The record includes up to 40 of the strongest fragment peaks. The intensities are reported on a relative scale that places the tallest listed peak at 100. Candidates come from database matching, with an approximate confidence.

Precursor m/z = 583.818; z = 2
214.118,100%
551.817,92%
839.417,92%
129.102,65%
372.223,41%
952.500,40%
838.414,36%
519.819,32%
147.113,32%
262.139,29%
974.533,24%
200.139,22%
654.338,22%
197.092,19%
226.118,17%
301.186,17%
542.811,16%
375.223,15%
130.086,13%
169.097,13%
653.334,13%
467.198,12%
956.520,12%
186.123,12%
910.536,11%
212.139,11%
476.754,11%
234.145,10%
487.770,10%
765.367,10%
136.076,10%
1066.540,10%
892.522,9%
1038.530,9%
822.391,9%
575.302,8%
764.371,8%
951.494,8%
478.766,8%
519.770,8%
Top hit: KM(ox)QM(ox)LKLDK (probable, 90%)
Modifications: oxidation on M2 and oxidation on M4
Monoisotopic mass: 1165.6199 Da
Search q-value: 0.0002
Neutral mass: 1165.621 Da
Annotation:
ion	m/z
prec-CH4SO 2+	551.82
y1-H2O	129.10
y1	147.11
y2	262.14
y8-CH4SO	974.53
y3	375.22
y1-NH3	130.09
b8-CH4SO	956.52
b2-CH4SO	212.14
y8-CH4SO 2+	487.77
y8	1038.53
prec-NH3 2+	575.30
y8 2+	519.77

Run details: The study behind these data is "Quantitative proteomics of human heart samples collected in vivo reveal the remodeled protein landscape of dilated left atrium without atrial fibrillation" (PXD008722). The sample originates from Homo sapiens. Experimental condition: material: right atrium biopsy; clinical group: mitral valve regurgitation; fraction: 11. The protease here was trypsin. MS instrument: Q Exactive | fragmentation: HCD.